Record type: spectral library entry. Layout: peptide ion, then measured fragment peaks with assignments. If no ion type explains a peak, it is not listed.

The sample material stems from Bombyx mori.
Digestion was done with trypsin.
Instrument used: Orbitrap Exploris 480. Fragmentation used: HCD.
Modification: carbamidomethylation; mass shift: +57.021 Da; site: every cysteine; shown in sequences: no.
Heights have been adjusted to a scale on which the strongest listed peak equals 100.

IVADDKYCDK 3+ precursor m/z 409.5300
642.350/3 (b6); 507.716/5 (y8(2+)); 422.171/4 (y3); 414.682/4 (y6(2+)); 266.188/3 (b3-H2O); 262.139/5 (y2); 185.165/12 (a2); 147.113/40 (y1);
136.076/19 (imm Y); 130.087/28 (y1-NH3); 129.103/100 (y1-H2O)
Posterior probability: 99%

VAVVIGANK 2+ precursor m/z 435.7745
771.476/25 (y8); 700.438/41 (y7); 601.368/53 (y6); 502.300/73 (y5); 389.215/58 (y4); 386.241/8 (y8(2+)); 372.189/5 (y4-NH3); 369.251/5 (b4);
356.192/6 (int IGAN); 332.195/12 (y3); 270.182/40 (b3); 261.157/32 (y2); 244.130/10 (y2-NH3); 242.151/5 (int IGA); 213.160/6 (int VI); 199.145/20 (int VV);
185.165/9 (int VI-CO); 171.150/28 (int VV-CO); 171.113/100 (b2); 147.113/30 (y1); 143.118/77 (a2); 130.087/17 (y1-NH3); 129.103/50 (y1-H2O)
Posterior probability: 99%

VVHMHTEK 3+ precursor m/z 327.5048
645.303/15 (y5); 514.260/9 (y4); 441.219/14 (y7(2+)); 391.686/36 (y6(2+)); 377.206/13 (y3); 258.146/9 (y2-H2O); 171.149/26 (a2); 147.113/51 (y1);
130.087/41 (y1-NH3); 129.103/79 (y1-H2O); 110.072/100 (imm H)
Posterior probability: 99%

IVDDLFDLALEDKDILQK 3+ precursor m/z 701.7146
1400.770/11 (y12); 1285.740/9 (y11); 1172.655/23 (y10); 1101.617/21 (y9); 988.542/21 (y8); 945.988/11 (y16(2+)); 859.493/9 (y7); 774.415/13 (y13(2+));
744.470/8 (y6); 491.214/7 (int DDLF); 388.257/9 (y3); 376.189/13 (int DLF); 344.146/23 (int DDL); 342.204/10 (int DIL); 330.128/11 (int VDD); 328.188/10 (b3);
300.154/7 (int DLA); 275.172/8 (y2); 258.147/13 (y2-NH3); 213.160/29 (b2); 185.165/100 (a2)
Posterior probability: 99%

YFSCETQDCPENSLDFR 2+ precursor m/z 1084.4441
1857.740/15 (y15); 1840.726/4 (y15-NH3); 1770.724/8 (y14); 1610.684/15 (y13); 1593.665/7 (y13-NH3); 1592.681/5 (y13-H2O); 1481.639/40 (y12); 1464.619/5 (y12-NH3);
1463.638/4 (y12-H2O); 1380.591/27 (y11); 1363.568/13 (y11-NH3); 1362.592/4 (y11-H2O); 1252.531/50 (y10); 1235.515/4 (y10-NH3); 1137.503/57 (y9); 1120.484/5 (y9-NH3);
1031.381/5 (b8); 977.472/91 (y8); 960.451/6 (y8-NH3); 880.426/6 (y7); 788.296/4 (b6); 770.283/5 (b6-H2O); 751.377/21 (y6); 687.245/5 (b5);
656.289/3 (int PENSLD); 637.333/18 (y5); 550.302/8 (y4); 524.180/4 (int FSCE); 478.161/8 (int SCET); 437.217/18 (y3); 398.172/12 (b3); 391.129/7 (int CET);
380.161/5 (b3-H2O); 377.114/17 (int SCE); 373.119/5 (int DCP); 345.142/3 (int TQD); 341.145/4 (int PEN); 322.188/100 (y2); 311.140/26 (b2); 290.081/11 (int CE);
283.145/47 (a2); 248.071/21 (int SC); 235.110/4 (int FS); 230.115/3 (int TQ); 220.076/4 (int SC-CO); 175.120/23 (y1)
Posterior probability: 99%

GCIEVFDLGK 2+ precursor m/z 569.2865
920.510/7 (y8); 807.426/15 (y7); 789.413/4 (y7-H2O); 678.387/9 (y6); 579.318/8 (y5); 491.218/5 (int EVFD); 432.250/7 (y4); 362.173/4 (int VFD);
317.220/9 (y3); 218.060/29 (b2); 204.135/8 (y2); 190.065/7 (a2); 147.113/15 (y1); 133.043/4 (imm C(cam)); 130.086/9 (y1-NH3); 129.103/18 (y1-H2O);
120.081/100 (imm F)
Posterior probability: 99%